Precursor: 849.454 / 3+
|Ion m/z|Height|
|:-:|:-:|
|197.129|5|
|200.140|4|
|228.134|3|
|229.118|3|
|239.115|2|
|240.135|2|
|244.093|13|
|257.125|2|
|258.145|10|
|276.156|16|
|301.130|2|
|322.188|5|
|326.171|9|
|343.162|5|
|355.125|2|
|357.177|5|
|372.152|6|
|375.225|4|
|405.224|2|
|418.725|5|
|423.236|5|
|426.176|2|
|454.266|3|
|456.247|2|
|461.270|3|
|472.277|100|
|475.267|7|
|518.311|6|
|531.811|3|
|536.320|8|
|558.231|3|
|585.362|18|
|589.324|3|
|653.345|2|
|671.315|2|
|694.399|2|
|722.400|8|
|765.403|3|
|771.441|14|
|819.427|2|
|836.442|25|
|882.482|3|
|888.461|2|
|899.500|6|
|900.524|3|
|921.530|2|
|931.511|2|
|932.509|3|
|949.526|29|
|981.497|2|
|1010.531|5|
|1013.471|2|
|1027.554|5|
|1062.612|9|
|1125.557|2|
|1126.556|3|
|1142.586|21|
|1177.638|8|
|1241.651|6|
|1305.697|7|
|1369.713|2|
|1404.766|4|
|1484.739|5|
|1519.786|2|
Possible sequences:
* AIHTLWNILDQVDQQWLPVEK [firm]
Mods: none; Molecular formula: C118H180N30O33; Share of listed intensity explained: 94%; Bonds covered: 17 of 20; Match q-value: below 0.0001; Taxon: Photorhabdus laumondii; Observed mass: 2545.340 Da; Order not fixed by the main ion series: A1-H3, E20-K21
Marked peaks:
mz,ion
472.277,y4
949.526,b8
836.442,b7
1142.586,y9
585.362,y5
276.156,y2
771.441,y6
244.093,DQ internal
258.145,y2-H2O
1062.612,b9
326.171,PVE internal
1177.638,b10
722.400,b6
536.320,b5
1305.697,b11
475.267,b8++
1241.651,y10
372.152,DQQ internal
518.311,b5-H2O
899.500,y7
357.177,LDQ internal
1484.739,y12
418.725,b7++
423.236,b4
1027.554,y8
197.129,PV internal
343.162,DQV internal
1010.531,y8-NH3
322.188,b3
375.225,y3
200.140,NI-CO internal
1404.766,b12
229.118,LD internal
558.231,DQQW internal
589.324,b10++
228.134,NI internal
1126.556,y9-NH3 isotope
454.266,y4-H2O
932.509,b8-NH3
531.811,b9++
888.461,b15++
921.530,a8
405.224,b4-H2O
1125.557,y9-NH3
1519.786,b13
931.511,b8-H2O
981.497,b16++
257.125,QQ internal
1369.713,y11
301.130,WN internal
694.399,a6
239.115,HT internal
456.247,NILD internal

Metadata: Sample from Photorhabdus laumondii. The digest was prepared with trypsin. Instrument: Q Exactive.